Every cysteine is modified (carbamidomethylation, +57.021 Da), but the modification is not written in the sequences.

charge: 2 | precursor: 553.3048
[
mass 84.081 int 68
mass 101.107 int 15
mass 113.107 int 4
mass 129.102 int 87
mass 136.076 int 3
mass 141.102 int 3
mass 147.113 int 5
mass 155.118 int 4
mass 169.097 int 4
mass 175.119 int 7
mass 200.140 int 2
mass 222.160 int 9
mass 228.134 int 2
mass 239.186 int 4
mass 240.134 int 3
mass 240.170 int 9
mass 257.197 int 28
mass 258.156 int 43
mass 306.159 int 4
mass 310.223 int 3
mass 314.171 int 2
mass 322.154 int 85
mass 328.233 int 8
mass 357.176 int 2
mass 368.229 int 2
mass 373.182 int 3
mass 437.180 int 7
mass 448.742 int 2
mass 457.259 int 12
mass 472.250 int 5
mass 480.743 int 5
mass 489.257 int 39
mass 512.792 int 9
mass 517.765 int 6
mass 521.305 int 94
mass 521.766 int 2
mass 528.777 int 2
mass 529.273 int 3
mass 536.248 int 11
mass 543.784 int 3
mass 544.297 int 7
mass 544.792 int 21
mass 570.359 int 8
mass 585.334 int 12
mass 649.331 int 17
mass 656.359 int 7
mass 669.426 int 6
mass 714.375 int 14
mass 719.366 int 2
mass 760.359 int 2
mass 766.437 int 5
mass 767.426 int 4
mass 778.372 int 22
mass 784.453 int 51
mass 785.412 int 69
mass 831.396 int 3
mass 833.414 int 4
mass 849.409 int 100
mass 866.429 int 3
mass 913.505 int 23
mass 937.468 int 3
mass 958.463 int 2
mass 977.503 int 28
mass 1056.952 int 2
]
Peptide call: KKAELVDM[Oxidation]R, very high, 99%
Modifications: oxidation on M8 | Chemical formula: C46H84N14O15S | Error: -1.0 ppm | Intensity explained: 82% | Backbone bonds with an ion: 8 of 8 | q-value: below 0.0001 | Order not shown by the fragments: none
Ions assigned:
84.081  K-NH3 immonium
101.107  a1
175.119  y1
200.140  int. KA
239.186  b2-H2O
240.170  b2-NH3
257.197  b2
258.156  y2-CH4SO
310.223  b3-H2O
314.171  int. AEL
322.154  y2
328.233  b3
373.182  y3-CH4SO
437.180  y3
457.259  y8-CH4SO²⁺
472.250  y4-CH4SO
480.743  y8-NH3²⁺
489.257  y8²⁺
521.305  parent-CH4SO²⁺
536.248  y4
544.297  parent-H2O²⁺
544.792  parent-NH3²⁺
570.359  b5
585.334  y5-CH4SO
649.331  y5
669.426  b6
714.375  y6-CH4SO
760.359  y6-H2O
766.437  b7-H2O
767.426  b7-NH3
778.372  y6
784.453  b7
785.412  y7-CH4SO
831.396  y7-H2O
849.409  y7
913.505  y8-CH4SO
977.503  y8

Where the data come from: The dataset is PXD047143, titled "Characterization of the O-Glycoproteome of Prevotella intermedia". Sampled organism(s): Prevotella intermedia ATCC 25611 = DSM 20706. Recorded for this sample: strain: ATCC 25611. Proteolysis was carried out with trypsin. Instrument = Orbitrap Fusion Lumos.